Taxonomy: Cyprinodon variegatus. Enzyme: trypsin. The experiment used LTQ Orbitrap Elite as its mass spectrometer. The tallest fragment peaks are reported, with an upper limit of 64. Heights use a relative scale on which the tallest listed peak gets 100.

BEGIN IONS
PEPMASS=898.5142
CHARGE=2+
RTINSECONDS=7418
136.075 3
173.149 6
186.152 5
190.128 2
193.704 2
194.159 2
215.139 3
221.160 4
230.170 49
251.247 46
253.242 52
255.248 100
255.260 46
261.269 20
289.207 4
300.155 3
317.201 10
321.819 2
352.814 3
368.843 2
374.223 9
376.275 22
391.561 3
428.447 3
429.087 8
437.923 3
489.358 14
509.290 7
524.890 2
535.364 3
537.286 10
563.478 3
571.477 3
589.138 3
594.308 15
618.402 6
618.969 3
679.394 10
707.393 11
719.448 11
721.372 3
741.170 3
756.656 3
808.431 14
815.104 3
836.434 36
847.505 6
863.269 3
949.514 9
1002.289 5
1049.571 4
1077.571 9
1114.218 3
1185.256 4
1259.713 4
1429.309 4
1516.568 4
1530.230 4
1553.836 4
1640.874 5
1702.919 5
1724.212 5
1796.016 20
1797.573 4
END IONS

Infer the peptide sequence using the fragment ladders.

Since the precursor at m/z 898.5142 has charge 2+, its neutral mass is 1795.014 Da.

Beginning at water plus a proton (19.018), read the y ions from the C-terminus:
y1 376.275: +357.257 = K(+229.16)
y2 489.358: +113.083 = L/I
y3 618.402: +129.044 = E
y4 719.448: +101.046 = T
y5 847.505: +128.057 = Q
Subtracting the last y ion from MH+: 948.52 = an unread stretch

b ladder as read from the N-terminus, with a proton (1.007) as the base:
b1 317.201: +316.194 = S with the terminal +229.16
b2 374.223: +57.022 = G
b3 537.286: +163.063 = Y
b4 594.308: +57.022 = G
b5 707.393: +113.085 = L/I
b6 836.434: +129.041 = E
b7 949.514: +113.080 = L/I
b8 1077.571: +128.057 = Q

The assignment is [+229.1629]-SGYGLELQTELK[+229.1629], and calculation gives its mass as 1795.013 Da. These steps cannot tell L from I.

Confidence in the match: 0.99
Assignments: y1 376.28, y2 489.36, y3 618.40, y4 719.45, y5 847.51, b1 317.20, b2 374.22, b3 537.29, b4 594.31, b5 707.39, b6 836.43, b7 949.51, b8 1077.57, a1 289.21, a3 509.29, a5 679.39, precursor 1796.02, int GLE 300.16, immonium Y 136.08, whole tag 230.17